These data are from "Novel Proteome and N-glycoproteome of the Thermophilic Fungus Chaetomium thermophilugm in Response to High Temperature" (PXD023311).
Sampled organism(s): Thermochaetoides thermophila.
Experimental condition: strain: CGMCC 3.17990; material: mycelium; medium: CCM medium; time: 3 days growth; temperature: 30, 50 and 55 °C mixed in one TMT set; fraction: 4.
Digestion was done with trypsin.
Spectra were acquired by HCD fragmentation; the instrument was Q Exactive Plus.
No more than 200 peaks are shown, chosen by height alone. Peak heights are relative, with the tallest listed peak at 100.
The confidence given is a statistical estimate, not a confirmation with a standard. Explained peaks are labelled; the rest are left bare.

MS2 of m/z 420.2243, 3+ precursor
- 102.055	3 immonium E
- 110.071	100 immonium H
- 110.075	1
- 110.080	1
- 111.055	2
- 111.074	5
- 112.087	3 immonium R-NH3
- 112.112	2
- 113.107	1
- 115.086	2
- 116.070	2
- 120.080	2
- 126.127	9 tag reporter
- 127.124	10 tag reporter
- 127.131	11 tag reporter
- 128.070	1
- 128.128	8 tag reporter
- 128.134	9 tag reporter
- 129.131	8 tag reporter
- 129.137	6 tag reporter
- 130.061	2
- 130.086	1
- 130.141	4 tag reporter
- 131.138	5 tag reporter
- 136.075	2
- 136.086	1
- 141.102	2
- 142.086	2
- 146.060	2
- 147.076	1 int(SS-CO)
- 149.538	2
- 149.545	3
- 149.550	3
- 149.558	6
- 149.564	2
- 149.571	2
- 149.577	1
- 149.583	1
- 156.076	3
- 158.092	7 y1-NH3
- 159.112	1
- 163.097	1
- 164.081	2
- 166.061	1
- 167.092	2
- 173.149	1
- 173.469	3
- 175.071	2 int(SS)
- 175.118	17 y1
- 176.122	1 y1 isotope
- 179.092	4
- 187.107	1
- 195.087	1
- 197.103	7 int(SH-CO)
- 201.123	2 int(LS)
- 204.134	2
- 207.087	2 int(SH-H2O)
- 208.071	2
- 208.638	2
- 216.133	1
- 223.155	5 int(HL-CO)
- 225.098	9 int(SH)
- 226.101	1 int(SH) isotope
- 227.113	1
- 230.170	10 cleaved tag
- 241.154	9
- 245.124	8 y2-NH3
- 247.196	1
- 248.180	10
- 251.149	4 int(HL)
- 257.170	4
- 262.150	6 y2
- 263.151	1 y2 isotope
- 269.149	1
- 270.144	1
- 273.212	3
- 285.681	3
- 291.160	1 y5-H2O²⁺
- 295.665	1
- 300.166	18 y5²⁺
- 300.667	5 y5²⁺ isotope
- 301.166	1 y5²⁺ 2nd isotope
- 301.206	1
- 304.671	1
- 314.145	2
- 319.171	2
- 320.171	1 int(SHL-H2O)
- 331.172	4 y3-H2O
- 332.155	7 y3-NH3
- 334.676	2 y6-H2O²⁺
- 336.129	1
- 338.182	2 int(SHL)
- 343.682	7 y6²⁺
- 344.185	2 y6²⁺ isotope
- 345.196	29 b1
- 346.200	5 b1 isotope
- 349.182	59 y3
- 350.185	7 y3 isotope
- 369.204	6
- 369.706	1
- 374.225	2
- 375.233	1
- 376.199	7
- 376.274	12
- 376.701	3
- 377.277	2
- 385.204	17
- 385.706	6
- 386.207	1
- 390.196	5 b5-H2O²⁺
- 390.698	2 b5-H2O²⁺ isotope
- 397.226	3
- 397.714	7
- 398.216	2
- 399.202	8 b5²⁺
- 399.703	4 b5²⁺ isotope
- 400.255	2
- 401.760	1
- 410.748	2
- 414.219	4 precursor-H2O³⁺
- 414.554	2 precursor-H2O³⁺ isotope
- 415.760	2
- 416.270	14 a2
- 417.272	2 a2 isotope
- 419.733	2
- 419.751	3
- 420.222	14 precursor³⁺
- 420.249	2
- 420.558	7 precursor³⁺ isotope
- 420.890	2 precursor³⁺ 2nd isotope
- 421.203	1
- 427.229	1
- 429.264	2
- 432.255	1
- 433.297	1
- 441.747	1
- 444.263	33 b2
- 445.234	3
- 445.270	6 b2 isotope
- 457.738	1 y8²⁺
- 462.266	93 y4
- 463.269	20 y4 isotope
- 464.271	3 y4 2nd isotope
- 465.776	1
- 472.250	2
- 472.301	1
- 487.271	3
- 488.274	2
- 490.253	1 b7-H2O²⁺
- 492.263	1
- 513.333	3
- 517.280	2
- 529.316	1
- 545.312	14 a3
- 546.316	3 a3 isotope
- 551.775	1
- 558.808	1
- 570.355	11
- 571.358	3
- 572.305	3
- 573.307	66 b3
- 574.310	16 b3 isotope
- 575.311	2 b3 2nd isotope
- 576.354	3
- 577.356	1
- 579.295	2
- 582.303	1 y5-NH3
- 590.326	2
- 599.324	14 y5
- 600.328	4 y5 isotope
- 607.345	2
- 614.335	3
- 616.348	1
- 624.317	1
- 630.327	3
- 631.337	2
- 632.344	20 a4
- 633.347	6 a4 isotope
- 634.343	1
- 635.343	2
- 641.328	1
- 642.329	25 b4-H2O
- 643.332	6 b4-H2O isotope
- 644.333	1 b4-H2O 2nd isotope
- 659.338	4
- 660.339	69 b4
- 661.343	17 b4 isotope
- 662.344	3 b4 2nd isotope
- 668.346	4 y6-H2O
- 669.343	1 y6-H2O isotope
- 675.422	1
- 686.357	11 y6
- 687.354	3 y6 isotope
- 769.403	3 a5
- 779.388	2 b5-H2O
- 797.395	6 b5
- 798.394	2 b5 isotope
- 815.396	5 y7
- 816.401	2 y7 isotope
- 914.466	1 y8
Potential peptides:
1. (tmt)-DVESHLSSR - 0.99
Formula: C49[13C]4H88N15[15N]O19
Calculated monoisotopic mass: 1257.6516 Da
Order taken from the database: none